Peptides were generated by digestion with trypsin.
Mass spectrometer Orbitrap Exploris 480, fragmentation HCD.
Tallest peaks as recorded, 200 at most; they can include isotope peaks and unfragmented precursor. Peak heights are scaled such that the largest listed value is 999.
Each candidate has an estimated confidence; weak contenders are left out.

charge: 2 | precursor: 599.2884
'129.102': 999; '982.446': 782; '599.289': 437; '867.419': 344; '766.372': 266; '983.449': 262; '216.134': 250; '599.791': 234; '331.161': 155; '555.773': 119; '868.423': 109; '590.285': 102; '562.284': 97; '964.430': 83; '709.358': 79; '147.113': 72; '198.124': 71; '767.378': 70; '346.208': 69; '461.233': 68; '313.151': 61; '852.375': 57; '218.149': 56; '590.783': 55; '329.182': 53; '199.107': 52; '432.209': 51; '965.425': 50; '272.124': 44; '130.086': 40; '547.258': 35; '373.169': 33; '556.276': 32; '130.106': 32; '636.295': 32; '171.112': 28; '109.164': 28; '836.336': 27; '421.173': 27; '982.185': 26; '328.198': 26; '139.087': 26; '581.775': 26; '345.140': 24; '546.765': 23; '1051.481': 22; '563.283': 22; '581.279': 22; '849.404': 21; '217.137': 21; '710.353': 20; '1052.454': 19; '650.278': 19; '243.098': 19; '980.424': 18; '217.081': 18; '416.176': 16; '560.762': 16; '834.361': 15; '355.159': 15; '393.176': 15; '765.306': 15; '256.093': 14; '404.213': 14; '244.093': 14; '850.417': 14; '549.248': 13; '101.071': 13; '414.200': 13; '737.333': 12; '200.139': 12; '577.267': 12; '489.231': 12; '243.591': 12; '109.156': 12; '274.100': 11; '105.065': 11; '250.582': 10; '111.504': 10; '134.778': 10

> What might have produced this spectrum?
SKDTGFTDQAK
Est. probability: 99%

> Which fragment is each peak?
101.071: immonium Q
129.102: y1-18
130.086: y1-17
130.106: y1-18 13C
147.113: y1
198.124: b2-18
199.107: b2-17
200.139: y2-18
216.134: b2
217.081: int DT
217.137: b2 13C
218.149: y2
244.093: int DQ
313.151: b3-18
328.198: y3-18
329.182: y3-17
331.161: b3
345.140: int TDQ
346.208: y3
404.213: a4
414.200: b4-18
416.176: int TDQA
421.173: int DTGF
432.209: b4
461.233: y4
489.231: b5
546.765: y10-18^2+
547.258: y10-17^2+
555.773: y10^2+
556.276: y10^2+ 13C
562.284: y5
563.283: y5 13C
590.285: parent-18^2+
590.783: parent-18^2+ 13C
599.289: parent^2+
599.791: parent^2+ 13C
636.295: b6
709.358: y6
737.333: b7
766.372: y7
767.378: y7 13C
834.361: b8-18
849.404: y8-18
852.375: b8
867.419: y8
868.423: y8 13C
964.430: y9-18
965.425: y9-18 13C
980.424: b9
982.446: y9
983.449: y9 13C
1051.481: b10

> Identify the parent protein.
CsbD family protein (CPZ25_002860, A0A4P9C4G3), residues 2 to 12.